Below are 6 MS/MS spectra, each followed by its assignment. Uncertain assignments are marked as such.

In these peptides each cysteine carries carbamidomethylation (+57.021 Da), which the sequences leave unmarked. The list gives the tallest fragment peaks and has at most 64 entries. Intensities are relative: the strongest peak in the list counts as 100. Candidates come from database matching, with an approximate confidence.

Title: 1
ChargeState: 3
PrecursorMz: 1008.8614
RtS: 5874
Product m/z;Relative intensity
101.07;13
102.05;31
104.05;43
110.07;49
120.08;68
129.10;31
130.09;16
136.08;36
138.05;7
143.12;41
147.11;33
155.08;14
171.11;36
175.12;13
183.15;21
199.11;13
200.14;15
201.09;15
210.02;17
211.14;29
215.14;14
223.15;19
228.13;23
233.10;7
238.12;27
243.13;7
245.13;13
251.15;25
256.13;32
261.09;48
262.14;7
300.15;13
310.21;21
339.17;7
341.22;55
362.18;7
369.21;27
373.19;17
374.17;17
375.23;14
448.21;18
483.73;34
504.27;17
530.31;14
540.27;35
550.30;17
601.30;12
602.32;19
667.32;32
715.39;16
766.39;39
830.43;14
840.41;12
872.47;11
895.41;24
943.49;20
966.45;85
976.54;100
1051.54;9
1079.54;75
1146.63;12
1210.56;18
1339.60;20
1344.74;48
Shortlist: {"HLEGLSEEAIMELNLPTGIPIVYELDK picked at isotope +1": "probable, 90%"}
Elemental formula: C136H219N31O44S
Share of listed intensity explained: 85%
Taxon: Homo sapiens
Residues whose order the peaks leave open: H1-L2, E3-L5, S6-E8, L13-L15, P16-T17, G18-I19, P20-I21
Assigned peaks: 147.11 = y1+; 262.14 = y2+; 375.23 = y3+; 504.27 = y4+; 667.32 = y5+; 766.39 = y6+; 976.54 = y8+; 1146.63 = y10+; 1344.74 = y12+; 251.15 = b2+; 550.30 = b5+; 895.41 = b8+; 448.21 = b8++; 966.45 = b9+; 483.73 = b9++; 1079.54 = b10+; 540.27 = b10++; 1210.56 = b11+; 1339.60 = b12+; 840.41 = b15++; 129.10 = y1-H2O+; 130.09 = y1-NH3+; 362.18 = b3-H2O+; 223.15 = a2+; 1051.54 = a10+; 143.12 = GL-CO internal; 171.11 = GL internal; 183.15 = LP-CO internal; 199.11 = PT internal; 200.14 = LN-CO internal; 201.09 = EA internal; 211.14 = LP internal; 215.14 = LE-CO internal; 228.13 = LN internal; 233.10 = ME-CO internal; 238.12 = PTG-H2O internal; 243.13 = LE internal; 245.13 = IM internal; 256.13 = PTG internal; 261.09 = ME internal; 300.15 = LEG internal; 310.21 = PIV internal; 341.22 = LNL internal; 369.21 = LPTG internal; 374.17 = IME internal; 602.32 = PIVYE internal; 102.05 = Imm-E; 104.05 = Imm-M; 110.07 = Imm-H; 136.08 = Imm-Y

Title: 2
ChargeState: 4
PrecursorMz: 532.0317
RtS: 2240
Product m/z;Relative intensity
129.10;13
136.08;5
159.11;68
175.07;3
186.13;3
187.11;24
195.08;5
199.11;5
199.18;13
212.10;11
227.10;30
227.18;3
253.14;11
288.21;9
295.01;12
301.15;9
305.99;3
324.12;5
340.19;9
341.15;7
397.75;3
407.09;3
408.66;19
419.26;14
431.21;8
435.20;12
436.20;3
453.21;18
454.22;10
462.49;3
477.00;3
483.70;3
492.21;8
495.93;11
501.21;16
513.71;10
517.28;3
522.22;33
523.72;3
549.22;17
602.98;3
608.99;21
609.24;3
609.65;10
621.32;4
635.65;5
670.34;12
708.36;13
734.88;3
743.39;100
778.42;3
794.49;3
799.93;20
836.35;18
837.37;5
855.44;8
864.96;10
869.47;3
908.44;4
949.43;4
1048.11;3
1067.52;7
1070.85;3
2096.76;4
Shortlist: {"SVNPEIPGRGPLAESSDSGKK": "probable, 90%"}
Elemental formula: C89H149N27O33
Share of listed intensity explained: 53%
Taxon: Homo sapiens
Residues whose order the peaks leave open: S1-V2, P4-E5, P7-L12, A13-E14, S16-D17, S18-K21
Assigned peaks: 419.26 = y4+; 621.32 = y6+; 708.36 = y7+; 908.44 = y9+; 743.39 = y15++; 495.93 = y15+++; 799.93 = y16++; 608.99 = y18+++; 187.11 = b2+; 301.15 = b3+; 129.10 = y1-H2O+; 734.88 = y15-NH3++; 855.44 = y17-H2O++; 159.11 = a2+; 175.07 = SS internal; 186.13 = GK internal; 199.11 = PE-CO internal; 212.10 = NP internal; 227.10 = PE internal; 340.19 = PEI internal; 341.15 = NPE internal

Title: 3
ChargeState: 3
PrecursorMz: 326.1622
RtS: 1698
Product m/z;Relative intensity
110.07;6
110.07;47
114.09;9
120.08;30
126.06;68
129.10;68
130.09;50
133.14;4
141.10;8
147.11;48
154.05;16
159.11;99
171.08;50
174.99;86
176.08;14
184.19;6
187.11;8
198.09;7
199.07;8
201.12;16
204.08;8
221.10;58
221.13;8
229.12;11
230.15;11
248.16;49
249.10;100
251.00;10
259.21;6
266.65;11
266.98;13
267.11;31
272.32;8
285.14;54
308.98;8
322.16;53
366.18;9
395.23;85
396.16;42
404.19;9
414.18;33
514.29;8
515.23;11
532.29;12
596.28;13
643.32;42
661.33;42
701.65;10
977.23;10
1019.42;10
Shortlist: {"Q(deam)SVEHFTK": "secure, 98%"}
Elemental formula: C43H65N11O15
Share of listed intensity explained: 46%
Taxon: Homo sapiens
Residues whose order the peaks leave open: Q1-V3
Assigned peaks: 147.11 = y1+; 248.16 = y2+; 395.23 = y3+; 532.29 = y4+; 266.65 = y4++; 661.33 = y5+; 129.10 = y1-H2O+; 130.09 = y1-NH3+; 230.15 = y2-H2O+; 643.32 = y5-H2O+; 322.16 = y5-H2O++; 199.07 = b2-H2O+; 366.18 = VEH internal; 396.16 = EHF-H2O internal; 414.18 = EHF internal; 515.23 = EHFT internal; 110.07 = Imm-H; 120.08 = Imm-F

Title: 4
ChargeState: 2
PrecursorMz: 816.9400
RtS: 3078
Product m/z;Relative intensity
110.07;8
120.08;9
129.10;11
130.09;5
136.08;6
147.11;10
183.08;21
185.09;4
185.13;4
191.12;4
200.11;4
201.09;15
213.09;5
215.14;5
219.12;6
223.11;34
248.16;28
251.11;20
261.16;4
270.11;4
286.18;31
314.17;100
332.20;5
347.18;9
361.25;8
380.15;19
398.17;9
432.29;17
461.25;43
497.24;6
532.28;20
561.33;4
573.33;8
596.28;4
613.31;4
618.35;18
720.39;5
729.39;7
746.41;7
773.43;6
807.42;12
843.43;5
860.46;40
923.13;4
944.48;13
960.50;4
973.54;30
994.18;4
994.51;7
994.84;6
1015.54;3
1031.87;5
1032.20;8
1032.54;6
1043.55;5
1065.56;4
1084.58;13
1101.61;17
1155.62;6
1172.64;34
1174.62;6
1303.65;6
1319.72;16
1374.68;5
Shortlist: {"(ac)-SALFAQLNQGEAITK": "secure, 99%"}
Elemental formula: C72H117N19O24
Share of listed intensity explained: 71%
Taxon: Homo sapiens
Residues whose order the peaks leave open: S1-A2
Assigned peaks: 147.11 = y1+; 248.16 = y2+; 361.25 = y3+; 432.29 = y4+; 561.33 = y5+; 618.35 = y6+; 746.41 = y7+; 860.46 = y8+; 973.54 = y9+; 1101.61 = y10+; 1172.64 = y11+; 1319.72 = y12+; 201.09 = b2+; 314.17 = b3+; 461.25 = b4+; 532.28 = b5+; 773.43 = b7+; 1015.54 = b9+; 129.10 = y1-H2O+; 130.09 = y1-NH3+; 729.39 = y7-NH3+; 843.43 = y8-NH3+; 1084.58 = y10-NH3+; 1155.62 = y11-NH3+; 183.08 = b2-H2O+; 286.18 = a3+; 185.13 = AL internal; 191.12 = FA-CO internal; 200.11 = AQ internal; 215.14 = IT internal; 219.12 = FA internal; 261.16 = LF internal; 332.20 = ALF internal; 347.18 = FAQ internal; 120.08 = Imm-F

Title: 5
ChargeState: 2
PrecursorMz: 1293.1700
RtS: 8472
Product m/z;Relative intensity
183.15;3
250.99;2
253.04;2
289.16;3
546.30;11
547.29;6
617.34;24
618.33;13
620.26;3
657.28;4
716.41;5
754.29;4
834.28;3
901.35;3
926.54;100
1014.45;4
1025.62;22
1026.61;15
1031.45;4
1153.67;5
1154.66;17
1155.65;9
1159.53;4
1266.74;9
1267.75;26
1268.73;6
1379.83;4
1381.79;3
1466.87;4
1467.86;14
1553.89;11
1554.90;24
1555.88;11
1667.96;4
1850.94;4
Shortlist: {"TSIEDQ(deam)DELSSLLQVPLVAGTVNR": "uncertain, 40%", "TSIEDQDELSSLLQVPLVAGTVNR picked at isotope +1": "outside chance, 25%", "TSIEDQDELSSLLQ(deam)VPLVAGTVNR": "outside chance, 20%"}
Taxon: Homo sapiens
Assigned peaks (top candidate): 289.16 = y2+; 546.30 = y5+; 617.34 = y6+; 716.41 = y7+; 926.54 = y9+; 1025.62 = y10+; 1153.67 = y11+; 1266.74 = y12+; 1379.83 = y13+; 1466.87 = y14+; 657.28 = b6-H2O+

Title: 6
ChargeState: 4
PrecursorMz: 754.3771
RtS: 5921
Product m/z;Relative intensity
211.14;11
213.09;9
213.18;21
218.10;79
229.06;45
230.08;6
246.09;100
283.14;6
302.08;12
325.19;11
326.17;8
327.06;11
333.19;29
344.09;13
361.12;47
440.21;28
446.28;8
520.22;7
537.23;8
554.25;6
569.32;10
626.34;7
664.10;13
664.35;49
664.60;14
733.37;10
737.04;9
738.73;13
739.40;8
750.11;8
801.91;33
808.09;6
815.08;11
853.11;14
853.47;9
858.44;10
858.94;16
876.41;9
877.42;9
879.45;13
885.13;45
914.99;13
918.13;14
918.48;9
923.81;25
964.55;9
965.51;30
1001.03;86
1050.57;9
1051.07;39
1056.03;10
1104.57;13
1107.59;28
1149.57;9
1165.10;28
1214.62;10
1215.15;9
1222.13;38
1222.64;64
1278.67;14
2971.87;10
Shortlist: {"NMDPLNDNVATLLHQSSDRFVAELWK picked at isotope +1": "probable, 90%"}
Elemental formula: C132H205N37O42S
Share of listed intensity explained: 77%
Taxon: Homo sapiens
Residues whose order the peaks leave open: N1-M2, Q15-E23, W25-K26
Assigned peaks: 333.19 = y2+; 446.28 = y3+; 733.37 = y12++; 801.91 = y13++; 858.44 = y14++; 914.99 = y15++; 965.51 = y16++; 1001.03 = y17++; 1050.57 = y18++; 1107.59 = y19++; 738.73 = y19+++; 1165.10 = y20++; 1222.13 = y21++; 815.08 = y21+++; 1278.67 = y22++; 885.13 = y23+++; 664.10 = y23++++; 246.09 = b2+; 361.12 = b3+; 229.06 = b2-NH3+; 344.09 = b3-NH3+; 218.10 = a2+; 211.14 = PL internal; 213.09 = DP internal; 230.08 = ND internal; 325.19 = PLN internal; 326.17 = DPL internal; 440.21 = DPLN internal; 554.25 = PLNDN internal; 664.35 = y23++++ 13C; 664.60 = y23++++ 13C2; 858.94 = y14++ 13C; 1051.07 = y18++ 13C; 1222.64 = y21++ 13C

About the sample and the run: Source organism: Homo sapiens. Digestion was done with trypsin. Which fragmentation method? HCD.